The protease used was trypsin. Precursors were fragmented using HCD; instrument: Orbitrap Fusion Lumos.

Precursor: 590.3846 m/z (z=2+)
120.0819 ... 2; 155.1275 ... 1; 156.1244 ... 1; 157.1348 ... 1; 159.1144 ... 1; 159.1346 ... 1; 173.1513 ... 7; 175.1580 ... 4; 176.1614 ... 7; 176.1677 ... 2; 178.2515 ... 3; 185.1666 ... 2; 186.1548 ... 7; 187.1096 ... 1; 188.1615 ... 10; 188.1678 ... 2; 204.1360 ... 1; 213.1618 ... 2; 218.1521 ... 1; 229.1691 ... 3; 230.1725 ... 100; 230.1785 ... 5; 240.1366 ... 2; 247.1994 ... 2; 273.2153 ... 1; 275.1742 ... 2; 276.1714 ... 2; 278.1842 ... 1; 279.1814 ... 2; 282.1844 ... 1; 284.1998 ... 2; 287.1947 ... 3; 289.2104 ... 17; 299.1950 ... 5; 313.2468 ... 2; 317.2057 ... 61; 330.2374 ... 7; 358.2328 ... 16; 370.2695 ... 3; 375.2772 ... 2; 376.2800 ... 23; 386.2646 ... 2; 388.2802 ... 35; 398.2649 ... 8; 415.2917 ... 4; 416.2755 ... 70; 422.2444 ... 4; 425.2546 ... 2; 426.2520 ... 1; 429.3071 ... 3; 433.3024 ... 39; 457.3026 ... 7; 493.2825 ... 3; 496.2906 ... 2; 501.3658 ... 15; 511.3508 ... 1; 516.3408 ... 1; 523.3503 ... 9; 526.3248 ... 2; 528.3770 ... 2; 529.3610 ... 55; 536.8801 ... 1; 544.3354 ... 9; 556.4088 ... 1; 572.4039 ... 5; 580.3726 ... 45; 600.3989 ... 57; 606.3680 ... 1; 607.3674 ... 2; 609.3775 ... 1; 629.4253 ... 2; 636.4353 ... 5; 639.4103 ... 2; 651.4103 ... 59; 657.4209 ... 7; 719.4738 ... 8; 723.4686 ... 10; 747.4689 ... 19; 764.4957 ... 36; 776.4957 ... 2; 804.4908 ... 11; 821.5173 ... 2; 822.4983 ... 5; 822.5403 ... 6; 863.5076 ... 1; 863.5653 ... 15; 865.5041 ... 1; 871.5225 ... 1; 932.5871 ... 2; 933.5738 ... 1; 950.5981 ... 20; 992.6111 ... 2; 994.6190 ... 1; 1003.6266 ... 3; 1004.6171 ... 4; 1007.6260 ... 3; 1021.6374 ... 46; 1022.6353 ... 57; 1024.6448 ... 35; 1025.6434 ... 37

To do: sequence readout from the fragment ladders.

The precursor is at m/z 590.3846, its charge is 2+, and its neutral mass is 1178.755 Da.

The y-ion series, read from the C-terminus, with a start of 19.018 (water plus a proton):
y1 376.2800: +357.2622 = K(+229.16)
y2 433.3024: +57.0224 = G
y3 580.3726: +147.0702 = F
y4 651.4103: +71.0377 = A
y5 764.4957: +113.0854 = L/I
y6 863.5653: +99.0696 = V
Between the last y ion and the whole peptide (MH+): 316.20 = S with the terminal +229.16

b series, N-terminal residue first, counted from a proton (1.007):
b1 317.2057: +316.1984 = S with the terminal +229.16
b2 416.2755: +99.0698 = V
b3 529.3610: +113.0855 = L/I
b4 600.3989: +71.0379 = A
b5 747.4689: +147.0700 = F
b6 804.4908: +57.0219 = G
Remaining mass between the last b ion and MH+ - H2O: 357.26 = K(+229.16)

Peptide matched to the spectrum: (tmt)-SVIAFGK(tmt), computed mass 1178.743 Da. The steps do not tell L from I, so the letters chosen there are not shown by the ladders.

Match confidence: 0.99
Matched peaks:
y(1): 376.2800
y(2): 433.3024
y(3): 580.3726
y(4): 651.4103
y(5): 764.4957
y(6): 863.5653
b(1): 317.2057
b(2): 416.2755
b(3): 529.3610
b(4): 600.3989
b(5): 747.4689
b(6): 804.4908
y(2)-H2O: 415.2917
b(2)-H2O: 398.2649
b(3)-H2O: 511.3508
a(1): 289.2104
a(2): 388.2802
a(3): 501.3658
a(4): 572.4039
a(5): 719.4738
a(6): 776.4957
int(VI-CO): 185.1666
int(VI): 213.1618
int(VIA): 284.1998
imm F: 120.0819
whole tag: 230.1725